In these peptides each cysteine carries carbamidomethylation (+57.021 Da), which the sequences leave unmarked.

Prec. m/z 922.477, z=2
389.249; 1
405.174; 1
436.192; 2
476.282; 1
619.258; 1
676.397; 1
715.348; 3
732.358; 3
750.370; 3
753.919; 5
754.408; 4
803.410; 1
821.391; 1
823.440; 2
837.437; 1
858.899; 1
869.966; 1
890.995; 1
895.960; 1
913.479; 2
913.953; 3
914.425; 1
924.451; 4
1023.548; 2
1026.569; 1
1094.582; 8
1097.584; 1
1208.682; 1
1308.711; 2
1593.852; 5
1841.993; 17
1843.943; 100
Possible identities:
* YSSPTTIATVM(+15.99)SLSK(+86.04)R, probability 90%
Modifications: oxidation on M11 and hydroxyisobutyrylation on K15
Elemental formula: C79H134N20O28S
Monoisotopic mass: 1842.9397 Da
Share of listed intensity explained: 76%
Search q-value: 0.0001
Protein: Peroxisomal bifunctional enzyme (Ehhadh, Q9DBM2)
Organism: Mus musculus
Precursor neutral mass: 1842.939 Da
Identified fragments: prec at 1843.943; y9 at 1094.582; y14 at 1593.852; y13²⁺ at 753.919; b7 at 750.370; prec-NH3²⁺ at 913.953; b7-H2O at 732.358; y8 at 1023.548; prec-H2O²⁺ at 913.479; y11 at 1308.711; y6 at 823.440; y2 at 389.249; b8 at 821.391; y5 at 676.397; y3 at 476.282

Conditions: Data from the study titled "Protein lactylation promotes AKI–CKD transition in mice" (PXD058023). Sampled organism(s): Mus musculus. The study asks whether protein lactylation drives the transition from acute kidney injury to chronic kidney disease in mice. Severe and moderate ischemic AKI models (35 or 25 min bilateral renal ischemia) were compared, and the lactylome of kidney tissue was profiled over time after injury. Conditions of this sample: material: kidney. Digestion of the proteins employed trypsin. Note that the instrument was timsTOF Pro. These are deconvoluted peaks, so an ion of higher charge, the precursor included, can appear at its 1+ m/z.